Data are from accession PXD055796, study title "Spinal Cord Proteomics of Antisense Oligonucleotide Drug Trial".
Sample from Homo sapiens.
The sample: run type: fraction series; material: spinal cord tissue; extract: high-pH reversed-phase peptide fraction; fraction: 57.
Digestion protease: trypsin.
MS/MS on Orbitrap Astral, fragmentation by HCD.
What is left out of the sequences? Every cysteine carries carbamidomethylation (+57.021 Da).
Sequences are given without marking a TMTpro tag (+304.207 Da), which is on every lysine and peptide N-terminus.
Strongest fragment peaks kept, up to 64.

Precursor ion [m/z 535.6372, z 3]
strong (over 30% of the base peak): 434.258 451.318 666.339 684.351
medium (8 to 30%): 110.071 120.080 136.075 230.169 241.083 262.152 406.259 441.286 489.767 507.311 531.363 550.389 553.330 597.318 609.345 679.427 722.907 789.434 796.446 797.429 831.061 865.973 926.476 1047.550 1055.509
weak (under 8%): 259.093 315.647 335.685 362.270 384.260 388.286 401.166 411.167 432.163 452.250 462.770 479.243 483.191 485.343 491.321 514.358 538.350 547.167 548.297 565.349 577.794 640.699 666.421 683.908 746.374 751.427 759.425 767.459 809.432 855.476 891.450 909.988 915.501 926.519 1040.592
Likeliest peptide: EYSLEEVK
Confidence: 99%
Chemical formula: C60[13C]14H119N11[15N]4O23; Calculated mass: 1603.8954 Da; Error: -3.5 ppm; Matched intensity: 45%; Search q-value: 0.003; Measured neutral mass: 1603.890 Da
Identified fragments:
ion	m/z
immonium Y	136.075
internal EE-H2O	241.083
internal EE	259.093
a1	406.259
b1	434.258
y1	451.318
y2	550.389
b2	597.318
b3-H2O	666.339
y3	679.427
b3	684.351
b4	797.429
b5	926.476
b6	1055.509